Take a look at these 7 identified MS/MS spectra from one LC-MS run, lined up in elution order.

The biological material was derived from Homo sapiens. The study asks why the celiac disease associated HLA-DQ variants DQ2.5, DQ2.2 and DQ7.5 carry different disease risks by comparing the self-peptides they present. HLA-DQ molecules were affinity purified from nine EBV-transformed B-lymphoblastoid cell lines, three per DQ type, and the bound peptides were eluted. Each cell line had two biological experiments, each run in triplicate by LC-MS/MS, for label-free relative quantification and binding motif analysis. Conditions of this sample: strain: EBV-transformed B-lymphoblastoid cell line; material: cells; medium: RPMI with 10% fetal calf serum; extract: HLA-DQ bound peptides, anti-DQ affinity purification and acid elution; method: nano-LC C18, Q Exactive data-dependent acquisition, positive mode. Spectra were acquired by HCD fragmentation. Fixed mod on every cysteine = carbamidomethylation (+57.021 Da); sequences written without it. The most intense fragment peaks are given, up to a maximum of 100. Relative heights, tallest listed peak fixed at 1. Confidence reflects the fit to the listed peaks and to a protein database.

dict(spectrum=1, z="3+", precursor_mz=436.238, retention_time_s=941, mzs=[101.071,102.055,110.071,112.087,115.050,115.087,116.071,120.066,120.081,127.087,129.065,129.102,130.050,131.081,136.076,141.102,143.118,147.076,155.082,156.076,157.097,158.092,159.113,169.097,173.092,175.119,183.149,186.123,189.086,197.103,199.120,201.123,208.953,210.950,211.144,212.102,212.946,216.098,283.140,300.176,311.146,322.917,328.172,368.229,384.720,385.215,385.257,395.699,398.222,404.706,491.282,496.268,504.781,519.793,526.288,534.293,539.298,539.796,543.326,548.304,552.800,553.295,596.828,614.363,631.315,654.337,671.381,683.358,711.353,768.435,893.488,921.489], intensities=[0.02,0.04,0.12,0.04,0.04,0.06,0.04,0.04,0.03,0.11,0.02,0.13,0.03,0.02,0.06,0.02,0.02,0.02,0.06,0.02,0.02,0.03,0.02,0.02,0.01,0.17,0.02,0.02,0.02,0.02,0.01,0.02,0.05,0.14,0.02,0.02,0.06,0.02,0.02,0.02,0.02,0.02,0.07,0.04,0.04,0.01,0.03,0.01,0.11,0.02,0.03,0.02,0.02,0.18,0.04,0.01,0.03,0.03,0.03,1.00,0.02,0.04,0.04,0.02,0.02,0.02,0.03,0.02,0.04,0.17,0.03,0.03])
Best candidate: GGPGGGRPGAGTPLR (0.99)
Fragment matches:
- 101.071: int(GA-CO)
- 112.087: immonium R-NH3
- 115.050: b2
- 127.087: int(GP-CO)
- 129.065: int(GA)
- 155.082: int(GP)
- 158.092: y1-NH3
- 175.119: y1
- 183.149: int(PL-CO)
- 211.144: int(PL)
- 212.102: b3
- 283.140: int(PGAG)
- 328.172: int(GGGR)
- 368.229: y3-NH3
- 384.720: y8²⁺
- 385.257: y3
- 398.222: y13³⁺
- 491.282: y10²⁺
- 519.793: y11²⁺
- 539.298: y12-H2O²⁺
- 539.796: y12-NH3²⁺
- 543.326: y5
- 548.304: y12²⁺
- 596.828: y13²⁺
- 614.363: y6
- 671.381: y7
- 768.435: y8

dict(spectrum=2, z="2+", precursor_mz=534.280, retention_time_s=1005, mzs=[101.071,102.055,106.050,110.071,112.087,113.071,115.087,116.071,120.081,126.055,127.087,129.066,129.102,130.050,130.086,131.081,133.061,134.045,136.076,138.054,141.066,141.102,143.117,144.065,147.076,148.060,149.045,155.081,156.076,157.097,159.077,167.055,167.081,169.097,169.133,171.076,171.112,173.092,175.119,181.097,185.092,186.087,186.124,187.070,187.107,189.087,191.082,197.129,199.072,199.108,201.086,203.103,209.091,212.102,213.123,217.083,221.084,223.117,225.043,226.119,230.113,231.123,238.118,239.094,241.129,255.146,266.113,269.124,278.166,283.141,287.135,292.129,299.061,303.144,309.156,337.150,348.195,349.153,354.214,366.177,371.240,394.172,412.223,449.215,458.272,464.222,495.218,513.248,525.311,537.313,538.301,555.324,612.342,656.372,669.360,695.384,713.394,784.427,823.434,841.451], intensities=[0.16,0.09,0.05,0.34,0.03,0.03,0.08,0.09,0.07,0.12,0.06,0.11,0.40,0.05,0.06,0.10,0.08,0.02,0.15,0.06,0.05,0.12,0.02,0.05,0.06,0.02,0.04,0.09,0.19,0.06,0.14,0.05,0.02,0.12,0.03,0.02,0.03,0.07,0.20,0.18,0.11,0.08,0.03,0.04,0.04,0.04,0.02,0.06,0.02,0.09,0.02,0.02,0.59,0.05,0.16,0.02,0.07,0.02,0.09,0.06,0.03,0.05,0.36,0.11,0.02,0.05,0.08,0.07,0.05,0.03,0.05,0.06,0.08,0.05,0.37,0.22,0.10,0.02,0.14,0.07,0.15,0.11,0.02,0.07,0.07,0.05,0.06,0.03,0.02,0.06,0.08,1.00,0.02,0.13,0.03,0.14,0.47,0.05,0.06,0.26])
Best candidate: EPGAGTPSPVR (0.99)
Fragment matches:
- 101.071: int(GA-CO)
- 102.055: a1
- 112.087: immonium R-NH3
- 127.087: int(PG-CO)
- 129.066: int(GA)
- 131.081: int(GT-CO)
- 141.066: int(GT-H2O)
- 155.081: int(PG)
- 157.097: int(PS-CO)
- 159.077: int(GT)
- 167.081: int(PS-H2O)
- 169.133: int(PV-CO)
- 175.119: y1
- 185.092: int(PS)
- 186.087: int(GAG)
- 197.129: int(PV)
- 199.108: a2
- 209.091: b2-H2O
- 212.102: int(AGT-H2O)
- 226.119: int(PGA)
- 230.113: int(AGT)
- 266.113: b3-H2O
- 278.166: y5²⁺
- 283.141: int(PGAG)
- 287.135: int(GAGT)
- 337.150: b4-H2O
- 348.195: y7-H2O²⁺
- 354.214: y3-NH3
- 371.240: y3
- 394.172: b5-H2O
- 412.223: y9-H2O²⁺
- 458.272: y4
- 495.218: b6-H2O
- 537.313: y5-H2O
- 538.301: y5-NH3
- 555.324: y5
- 656.372: y6
- 695.384: y7-H2O
- 713.394: y7
- 784.427: y8
- 823.434: y9-H2O
- 841.451: y9

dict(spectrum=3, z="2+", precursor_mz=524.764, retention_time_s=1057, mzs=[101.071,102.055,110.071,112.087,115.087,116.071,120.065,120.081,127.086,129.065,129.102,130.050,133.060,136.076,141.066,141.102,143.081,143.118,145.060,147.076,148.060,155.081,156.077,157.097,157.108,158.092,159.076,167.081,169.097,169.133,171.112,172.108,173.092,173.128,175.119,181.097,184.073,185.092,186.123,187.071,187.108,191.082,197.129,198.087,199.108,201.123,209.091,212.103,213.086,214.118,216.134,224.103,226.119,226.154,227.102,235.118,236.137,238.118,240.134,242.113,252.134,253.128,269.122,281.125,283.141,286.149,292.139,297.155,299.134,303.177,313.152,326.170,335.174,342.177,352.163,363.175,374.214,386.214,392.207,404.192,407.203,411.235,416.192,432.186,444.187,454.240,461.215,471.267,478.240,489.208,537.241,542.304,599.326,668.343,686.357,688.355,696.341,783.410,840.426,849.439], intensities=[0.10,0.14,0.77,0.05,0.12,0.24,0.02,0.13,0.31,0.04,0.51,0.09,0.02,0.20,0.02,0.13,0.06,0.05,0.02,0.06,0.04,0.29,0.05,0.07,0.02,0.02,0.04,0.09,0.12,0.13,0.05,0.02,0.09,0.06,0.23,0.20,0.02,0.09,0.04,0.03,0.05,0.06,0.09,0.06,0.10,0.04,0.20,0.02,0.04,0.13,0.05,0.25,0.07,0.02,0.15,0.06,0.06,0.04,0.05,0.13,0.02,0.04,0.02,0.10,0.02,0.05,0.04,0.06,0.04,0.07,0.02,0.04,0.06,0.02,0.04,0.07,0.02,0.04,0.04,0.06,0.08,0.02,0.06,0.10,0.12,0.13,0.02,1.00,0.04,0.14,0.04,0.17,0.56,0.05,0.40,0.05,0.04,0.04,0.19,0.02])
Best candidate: [Gln->pyro-Glu]-QPGPSGAPAQR (0.99)
Fragment matches:
- 101.071: immonium Q
- 112.087: immonium R-NH3
- 157.108: y1-H2O
- 158.092: y1-NH3
- 175.119: y1
- 181.097: a2
- 191.082: b2-H2O
- 209.091: b2
- 224.103: int(GPS-H2O)
- 226.119: int(GAP)
- 238.118: a3
- 240.134: int(APA)
- 242.113: int(GPS)
- 252.134: int(PGP)
- 286.149: y2-NH3
- 297.155: int(PAQ)
- 299.134: int(GPSG)
- 303.177: y2
- 313.152: int(PSGA)
- 374.214: y3
- 392.207: y8²⁺
- 432.186: b5-H2O
- 454.240: y4-NH3
- 471.267: y4
- 489.208: b6-H2O
- 542.304: y5
- 599.326: y6
- 668.343: y7-H2O
- 686.357: y7
- 783.410: y8
- 840.426: y9

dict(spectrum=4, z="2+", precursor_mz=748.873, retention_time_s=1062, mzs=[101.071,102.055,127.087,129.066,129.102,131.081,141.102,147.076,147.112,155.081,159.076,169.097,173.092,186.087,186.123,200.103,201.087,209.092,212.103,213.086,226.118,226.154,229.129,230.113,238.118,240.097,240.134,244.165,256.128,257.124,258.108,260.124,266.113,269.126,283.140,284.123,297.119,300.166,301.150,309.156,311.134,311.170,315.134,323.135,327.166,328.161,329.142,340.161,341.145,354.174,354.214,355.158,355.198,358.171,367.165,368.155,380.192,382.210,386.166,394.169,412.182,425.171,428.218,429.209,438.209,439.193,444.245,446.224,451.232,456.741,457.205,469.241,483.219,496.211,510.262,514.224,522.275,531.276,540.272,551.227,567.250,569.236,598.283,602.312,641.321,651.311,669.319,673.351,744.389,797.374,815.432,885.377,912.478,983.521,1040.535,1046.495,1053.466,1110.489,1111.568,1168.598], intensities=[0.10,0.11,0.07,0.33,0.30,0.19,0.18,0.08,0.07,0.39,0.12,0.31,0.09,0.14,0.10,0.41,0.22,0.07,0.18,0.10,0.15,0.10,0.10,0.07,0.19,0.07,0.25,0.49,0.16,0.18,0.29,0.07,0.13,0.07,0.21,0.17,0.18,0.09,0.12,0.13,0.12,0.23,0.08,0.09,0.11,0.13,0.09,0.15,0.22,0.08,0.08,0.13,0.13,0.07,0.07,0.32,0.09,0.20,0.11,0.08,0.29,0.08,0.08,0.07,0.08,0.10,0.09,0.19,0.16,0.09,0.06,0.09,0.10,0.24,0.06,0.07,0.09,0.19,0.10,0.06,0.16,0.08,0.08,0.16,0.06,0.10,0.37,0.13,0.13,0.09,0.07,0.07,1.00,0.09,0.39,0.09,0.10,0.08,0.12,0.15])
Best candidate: AGAEGAGAPAAAASAEPK (0.99)
Fragment matches:
- 101.071: a2
- 102.055: immonium E
- 129.066: b2
- 129.102: y1-H2O
- 147.112: y1
- 186.087: int(GAG)
- 200.103: b3
- 212.103: int(AAS-H2O)
- 226.118: int(GAP)
- 226.154: y2-H2O
- 230.113: int(AAS)
- 240.097: int(GAE-H2O)
- 240.134: int(APA)
- 244.165: y2
- 257.124: int(GAGA)
- 258.108: int(GAE)
- 301.150: a4
- 311.134: b4-H2O
- 311.170: int(APAA)
- 329.142: b4
- 355.198: y3-H2O
- 358.171: a5
- 368.155: b5-H2O
- 382.210: int(PAAAA)
- 386.166: b5
- 429.209: a6
- 439.193: b6-H2O
- 444.245: y4
- 456.741: y10²⁺
- 457.205: b6
- 469.241: int(PAAAAS)
- 496.211: b7-H2O
- 514.224: b7
- 531.276: y5
- 567.250: b8-H2O
- 602.312: y6
- 673.351: y7
- 744.389: y8
- 815.432: y9
- 912.478: y10
- 983.521: y11
- 1040.535: y12
- 1111.568: y13
- 1168.598: y14

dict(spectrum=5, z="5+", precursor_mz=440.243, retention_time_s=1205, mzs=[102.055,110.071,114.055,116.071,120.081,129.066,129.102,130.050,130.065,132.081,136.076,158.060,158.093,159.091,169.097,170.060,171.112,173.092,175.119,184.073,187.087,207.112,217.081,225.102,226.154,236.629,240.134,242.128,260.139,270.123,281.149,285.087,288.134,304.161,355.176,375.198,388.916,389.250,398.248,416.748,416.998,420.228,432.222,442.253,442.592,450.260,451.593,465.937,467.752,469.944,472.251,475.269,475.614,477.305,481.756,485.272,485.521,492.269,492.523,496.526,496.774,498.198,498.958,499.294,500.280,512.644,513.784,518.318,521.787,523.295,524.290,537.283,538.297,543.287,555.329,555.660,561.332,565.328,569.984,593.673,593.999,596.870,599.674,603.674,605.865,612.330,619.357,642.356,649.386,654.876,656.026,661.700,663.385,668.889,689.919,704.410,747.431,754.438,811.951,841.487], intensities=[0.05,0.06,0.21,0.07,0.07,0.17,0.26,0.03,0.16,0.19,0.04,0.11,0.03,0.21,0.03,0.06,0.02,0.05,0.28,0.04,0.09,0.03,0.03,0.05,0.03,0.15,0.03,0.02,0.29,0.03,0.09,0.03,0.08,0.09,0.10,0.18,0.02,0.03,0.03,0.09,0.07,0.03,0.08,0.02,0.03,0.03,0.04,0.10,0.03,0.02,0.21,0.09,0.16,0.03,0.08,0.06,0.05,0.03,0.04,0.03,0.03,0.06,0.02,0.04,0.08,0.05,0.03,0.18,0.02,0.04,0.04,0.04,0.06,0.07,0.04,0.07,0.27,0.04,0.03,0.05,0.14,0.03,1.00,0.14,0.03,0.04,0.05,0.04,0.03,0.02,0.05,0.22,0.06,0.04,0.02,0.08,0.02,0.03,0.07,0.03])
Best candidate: [Acetyl]-ATWDEKAVTRRAKVAPAER (0.99)
Fragment matches:
- 102.055: immonium E
- 114.055: b1
- 158.093: y1-NH3
- 159.091: immonium W
- 169.097: int(AP)
- 171.112: int(AV)
- 175.119: y1
- 236.629: y4²⁺
- 240.134: int(APA)
- 260.139: int(TW-CO)
- 270.123: int(TW-H2O)
- 288.134: int(TW)
- 304.161: y2
- 375.198: y3
- 472.251: y4
- 498.198: b4-H2O
- 499.294: y9²⁺
- 518.318: y14³⁺
- 543.287: y5
- 561.332: y15³⁺
- 599.674: y16³⁺
- 619.357: y11-NH3²⁺
- 642.356: y6
- 661.700: y17³⁺
- 668.889: y12-NH3²⁺
- 704.410: y13-NH3²⁺
- 841.487: y8

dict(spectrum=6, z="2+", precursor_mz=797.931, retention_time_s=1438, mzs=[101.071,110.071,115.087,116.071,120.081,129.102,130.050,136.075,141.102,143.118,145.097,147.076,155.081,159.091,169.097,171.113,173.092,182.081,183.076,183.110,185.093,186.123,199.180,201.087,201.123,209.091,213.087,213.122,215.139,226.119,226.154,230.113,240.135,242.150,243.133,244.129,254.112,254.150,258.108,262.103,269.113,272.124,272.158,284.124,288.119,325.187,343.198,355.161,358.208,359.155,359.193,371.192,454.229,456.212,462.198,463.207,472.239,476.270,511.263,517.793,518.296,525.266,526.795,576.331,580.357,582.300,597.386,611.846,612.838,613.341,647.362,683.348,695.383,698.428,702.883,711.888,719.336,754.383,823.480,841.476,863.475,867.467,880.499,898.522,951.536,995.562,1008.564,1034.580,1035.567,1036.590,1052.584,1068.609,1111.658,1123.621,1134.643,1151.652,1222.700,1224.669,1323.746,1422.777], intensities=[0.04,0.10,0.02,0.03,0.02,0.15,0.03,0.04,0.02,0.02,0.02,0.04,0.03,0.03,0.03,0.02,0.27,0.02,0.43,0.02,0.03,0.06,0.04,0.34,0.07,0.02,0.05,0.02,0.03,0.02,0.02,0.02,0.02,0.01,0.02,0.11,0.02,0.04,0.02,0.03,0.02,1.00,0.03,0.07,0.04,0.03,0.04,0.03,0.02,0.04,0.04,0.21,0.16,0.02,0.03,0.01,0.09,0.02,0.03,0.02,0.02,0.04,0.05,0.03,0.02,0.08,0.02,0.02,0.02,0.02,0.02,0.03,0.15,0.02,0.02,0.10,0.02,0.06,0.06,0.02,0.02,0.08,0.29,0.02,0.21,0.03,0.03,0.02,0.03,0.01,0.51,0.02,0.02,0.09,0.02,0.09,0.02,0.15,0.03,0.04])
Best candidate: [Acetyl]-SAAVTAGKLARAPADPG (0.99)
Fragment matches:
- 130.050: b1
- 141.102: int(AP-CO)
- 143.118: int(AV-CO)
- 155.081: y2-H2O
- 169.097: int(AP)
- 171.113: int(AV)
- 173.092: y2
- 183.076: b2-H2O
- 185.093: int(DP-CO)
- 186.123: int(GK)
- 201.087: b2
- 201.123: int(VT)
- 213.087: int(DP)
- 230.113: int(TAG)
- 240.135: int(APA)
- 242.150: int(AAV)
- 244.129: a3
- 254.112: b3-H2O
- 272.124: b3
- 284.124: int(PAD)
- 288.119: y3
- 343.198: a4
- 355.161: int(APAD)
- 358.208: int(TAGK)
- 359.155: y4
- 371.192: b4
- 454.229: b5-H2O
- 456.212: y5
- 472.239: b5
- 517.793: y11-H2O²⁺
- 525.266: b6-H2O
- 526.795: y11²⁺
- 612.838: y13²⁺
- 613.341: y13²⁺ isotope
- 683.348: y7
- 702.883: b15-H2O²⁺
- 711.888: b15²⁺
- 754.383: y8
- 841.476: b9
- 867.467: y9
- 995.562: y10
- 1034.580: y11-H2O
- 1052.584: y11
- 1068.609: b11
- 1123.621: y12
- 1224.669: y13
- 1323.746: y14
- 1422.777: b15

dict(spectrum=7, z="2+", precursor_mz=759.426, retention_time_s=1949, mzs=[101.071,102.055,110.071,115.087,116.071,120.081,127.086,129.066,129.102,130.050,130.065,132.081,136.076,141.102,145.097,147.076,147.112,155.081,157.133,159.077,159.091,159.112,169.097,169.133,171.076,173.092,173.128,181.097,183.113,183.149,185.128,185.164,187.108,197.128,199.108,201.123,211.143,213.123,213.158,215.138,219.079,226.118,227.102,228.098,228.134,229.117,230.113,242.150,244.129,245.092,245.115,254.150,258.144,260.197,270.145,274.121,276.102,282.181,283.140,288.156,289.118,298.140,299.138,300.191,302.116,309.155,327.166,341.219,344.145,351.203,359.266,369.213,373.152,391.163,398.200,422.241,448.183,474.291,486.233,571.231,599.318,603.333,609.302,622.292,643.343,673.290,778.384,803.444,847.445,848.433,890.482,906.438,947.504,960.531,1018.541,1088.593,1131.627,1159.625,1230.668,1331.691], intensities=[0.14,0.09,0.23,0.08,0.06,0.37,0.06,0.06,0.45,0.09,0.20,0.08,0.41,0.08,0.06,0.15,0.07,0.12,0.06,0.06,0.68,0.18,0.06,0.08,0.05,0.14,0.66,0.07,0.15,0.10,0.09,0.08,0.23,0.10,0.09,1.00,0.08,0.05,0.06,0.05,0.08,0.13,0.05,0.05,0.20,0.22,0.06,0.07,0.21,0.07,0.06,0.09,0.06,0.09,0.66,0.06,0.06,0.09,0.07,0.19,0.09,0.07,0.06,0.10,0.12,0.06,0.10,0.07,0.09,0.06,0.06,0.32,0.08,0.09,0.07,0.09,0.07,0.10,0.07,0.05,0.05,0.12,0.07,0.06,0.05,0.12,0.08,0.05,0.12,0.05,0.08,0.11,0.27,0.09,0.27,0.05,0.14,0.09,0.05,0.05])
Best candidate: SISVLAGSTVEDVLK (0.99)
Fragment matches:
- 102.055: immonium E
- 129.102: y1-H2O
- 147.112: y1
- 173.128: a2
- 183.113: b2-H2O
- 201.123: b2
- 242.150: int(LAG)
- 260.197: y2
- 270.145: b3-H2O
- 282.181: int(ISV-H2O)
- 288.156: b3
- 300.191: int(ISV)
- 341.219: int(VLAG)
- 344.145: int(VED)
- 359.266: y3
- 369.213: b4-H2O
- 474.291: y4
- 603.333: y5
- 803.444: y7
- 890.482: y8
- 947.504: y9
- 1018.541: y10
- 1131.627: y11